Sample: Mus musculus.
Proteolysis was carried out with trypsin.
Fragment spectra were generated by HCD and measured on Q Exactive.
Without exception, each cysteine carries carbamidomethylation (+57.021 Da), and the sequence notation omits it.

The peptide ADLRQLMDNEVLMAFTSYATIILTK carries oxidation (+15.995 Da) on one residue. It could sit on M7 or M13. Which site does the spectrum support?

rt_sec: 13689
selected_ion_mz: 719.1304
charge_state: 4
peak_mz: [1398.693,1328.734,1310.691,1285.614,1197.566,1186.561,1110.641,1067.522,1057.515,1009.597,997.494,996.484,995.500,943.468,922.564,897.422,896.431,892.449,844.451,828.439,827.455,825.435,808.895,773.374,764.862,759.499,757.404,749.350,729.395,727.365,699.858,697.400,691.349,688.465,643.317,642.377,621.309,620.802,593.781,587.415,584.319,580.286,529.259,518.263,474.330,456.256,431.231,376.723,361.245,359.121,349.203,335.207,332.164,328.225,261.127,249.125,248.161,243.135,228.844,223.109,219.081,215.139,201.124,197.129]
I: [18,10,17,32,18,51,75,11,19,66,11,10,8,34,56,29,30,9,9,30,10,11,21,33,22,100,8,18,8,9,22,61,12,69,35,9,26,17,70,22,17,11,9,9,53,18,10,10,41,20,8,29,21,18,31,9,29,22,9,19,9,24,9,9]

M13 fits b10++ at 593.781, b11++ at 643.317 and b10 at 1186.561; the alternative, M7, fails to. Site: M13. Peptide: ADLRQLMDNEVLM[+15.9949]AFTSYATIILTK.

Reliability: highly likely
Identified fragments: 248.161 = y2, 361.245 = y3, 474.330 = y4, 587.415 = y5, 688.465 = y6, 759.499 = y7, 922.564 = y8, 1009.597 = y9, 1110.641 = y10, 1328.734 = y12, 456.256 = b4, 584.319 = b5, 697.400 = b6, 349.203 = b6++, 828.439 = b7, 943.468 = b8, 1057.515 = b9, 529.259 = b9++, 1186.561 = b10, 593.781 = b10++, 1285.614 = b11, 643.317 = b11++, 1398.693 = b12, 699.858 = b12++, 773.374 = b13++, 808.895 = b14++, 729.395 = y13-H2O++, 691.349 = b12-NH3++, 764.862 = b13-NH3++, 197.129 = int. TI-H2O, 215.139 = int. TI, 219.081 = int. M[+15.9949]A, 249.125 = int. FT, 261.127 = int. LM[+15.9949], 328.225 = int. TII, 332.164 = int. LM[+15.9949]A, 359.121 = int. DNE, 431.231 = int. VLM[+15.9949]A